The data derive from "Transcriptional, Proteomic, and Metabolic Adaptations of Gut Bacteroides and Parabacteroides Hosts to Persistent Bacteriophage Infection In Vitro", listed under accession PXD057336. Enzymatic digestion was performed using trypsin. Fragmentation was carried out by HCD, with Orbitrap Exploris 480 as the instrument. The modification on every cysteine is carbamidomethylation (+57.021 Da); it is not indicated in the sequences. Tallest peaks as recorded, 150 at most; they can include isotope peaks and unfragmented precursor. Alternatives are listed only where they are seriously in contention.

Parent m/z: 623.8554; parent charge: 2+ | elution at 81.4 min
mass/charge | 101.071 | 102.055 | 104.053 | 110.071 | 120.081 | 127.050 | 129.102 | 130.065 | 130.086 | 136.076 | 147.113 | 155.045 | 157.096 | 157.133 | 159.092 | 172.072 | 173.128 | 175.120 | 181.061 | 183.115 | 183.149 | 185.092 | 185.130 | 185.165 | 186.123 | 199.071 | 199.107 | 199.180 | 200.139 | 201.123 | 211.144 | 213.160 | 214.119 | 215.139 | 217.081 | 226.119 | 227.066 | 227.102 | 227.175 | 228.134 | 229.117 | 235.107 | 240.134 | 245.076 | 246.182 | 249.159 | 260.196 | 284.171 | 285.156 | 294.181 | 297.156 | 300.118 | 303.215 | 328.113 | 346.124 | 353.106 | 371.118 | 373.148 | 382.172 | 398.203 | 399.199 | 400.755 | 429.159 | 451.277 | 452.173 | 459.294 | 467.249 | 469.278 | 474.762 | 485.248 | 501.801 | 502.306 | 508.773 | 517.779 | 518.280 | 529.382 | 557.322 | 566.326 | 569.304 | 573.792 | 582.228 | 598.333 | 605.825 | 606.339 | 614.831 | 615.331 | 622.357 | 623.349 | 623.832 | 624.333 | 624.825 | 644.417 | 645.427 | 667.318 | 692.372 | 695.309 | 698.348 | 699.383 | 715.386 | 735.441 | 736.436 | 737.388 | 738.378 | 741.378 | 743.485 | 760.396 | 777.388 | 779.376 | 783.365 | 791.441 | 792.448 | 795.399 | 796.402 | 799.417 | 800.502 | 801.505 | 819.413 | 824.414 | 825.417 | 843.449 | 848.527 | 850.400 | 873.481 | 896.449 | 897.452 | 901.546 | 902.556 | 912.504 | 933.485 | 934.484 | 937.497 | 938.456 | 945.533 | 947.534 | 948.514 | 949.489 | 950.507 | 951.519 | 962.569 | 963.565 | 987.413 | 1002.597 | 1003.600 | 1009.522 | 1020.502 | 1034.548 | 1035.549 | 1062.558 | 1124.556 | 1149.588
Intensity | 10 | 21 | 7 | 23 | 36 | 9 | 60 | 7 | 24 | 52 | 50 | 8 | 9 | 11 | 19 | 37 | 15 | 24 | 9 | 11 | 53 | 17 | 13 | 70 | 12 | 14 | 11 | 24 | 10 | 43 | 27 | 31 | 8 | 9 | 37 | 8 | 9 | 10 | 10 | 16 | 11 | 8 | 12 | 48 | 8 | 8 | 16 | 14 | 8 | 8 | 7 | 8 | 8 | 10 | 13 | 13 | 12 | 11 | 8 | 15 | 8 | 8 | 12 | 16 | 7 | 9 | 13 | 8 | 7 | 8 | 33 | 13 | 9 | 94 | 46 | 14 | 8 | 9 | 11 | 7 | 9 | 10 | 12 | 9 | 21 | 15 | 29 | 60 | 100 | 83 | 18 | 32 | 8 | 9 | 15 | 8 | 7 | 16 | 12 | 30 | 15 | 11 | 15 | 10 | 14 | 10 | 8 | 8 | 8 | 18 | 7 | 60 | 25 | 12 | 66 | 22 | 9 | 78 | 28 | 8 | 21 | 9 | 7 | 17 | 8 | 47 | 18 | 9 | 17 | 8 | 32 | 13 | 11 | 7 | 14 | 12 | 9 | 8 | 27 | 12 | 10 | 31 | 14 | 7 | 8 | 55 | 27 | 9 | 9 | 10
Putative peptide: GNLNLLYNVVK (good, 90%); else LVPLSESNIFK (speculative, 10%)
Modified residues: none
Elemental formula: C57H95N15O16
Calculated monoisotopic mass: 1245.7081 Da
Mass error: -9.5 ppm
Bond coverage: 7 of 10
Identified fragments, taking the likeliest candidate: 129.102 is y1-H2O, 136.076 is immonium Y, 147.113 is y1, 172.072 is b2, 735.441 is y6, 962.569 is y8, 130.086 is y1-NH3, 848.527 is y7, 963.565 is y8 13C, 945.533 is y8-NH3, 459.294 is y4, 399.199 is b4, 285.156 is b3, 155.045 is b2-NH3, 382.172 is b4-NH3, 246.182 is y2
Likely co-fragmented peptide: EDGSVWADLTPEGLDHK, charge 3, m/z 623.63; its peaks: 245.076 is b2, 284.171 is y2, 569.304 is y5, 698.348 is y6, 795.399 is y7, 896.449 is y8, 1124.556 is y10